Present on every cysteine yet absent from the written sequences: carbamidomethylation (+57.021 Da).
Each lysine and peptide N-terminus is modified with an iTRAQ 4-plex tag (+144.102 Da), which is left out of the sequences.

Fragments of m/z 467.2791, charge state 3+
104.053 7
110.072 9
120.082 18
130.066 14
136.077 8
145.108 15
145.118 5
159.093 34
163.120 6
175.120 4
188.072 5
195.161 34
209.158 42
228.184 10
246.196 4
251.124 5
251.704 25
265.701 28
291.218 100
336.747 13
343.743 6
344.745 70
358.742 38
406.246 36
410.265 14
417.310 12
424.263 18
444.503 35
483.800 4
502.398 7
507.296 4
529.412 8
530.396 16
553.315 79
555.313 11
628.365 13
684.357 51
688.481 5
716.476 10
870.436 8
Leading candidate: KIWMFDK
P(correct): 99%
Chemical formula: C59[13C]9H106N13[15N]3O13S
Theoretical neutral mass: 1398.8059 Da
Precursor mass error: +6.8 ppm
Explained intensity: 62%
Backbone bonds with an ion: 6 of 6
Source protein: NAD-dependent malic enzyme, mitochondrial (ME2, P23368)
Organism: Homo sapiens
Neutral mass: 1398.815 Da
Assigned peaks:
  104.053 M immonium
  120.082 F immonium
  159.093 W immonium
  209.158 b1²⁺
  265.701 b2²⁺
  291.218 y1
  358.742 b3²⁺
  406.246 y2
  417.310 b1
  424.263 b4²⁺
  502.398 a2
  530.396 b2
  553.315 y3
  555.313 b6²⁺
  684.357 y4
  688.481 a3
  716.476 b3
  870.436 y5

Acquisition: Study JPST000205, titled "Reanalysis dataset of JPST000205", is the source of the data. Organism: Homo sapiens. Recorded for this sample: strain: HCT116; material: cells; health: colorectal cancer; itraq mix: metastatic clone (116, 117) vs non-metastatic parent clone (114, 115). The proteins were cleaved with trypsin. MS used: LTQ Orbitrap Velos.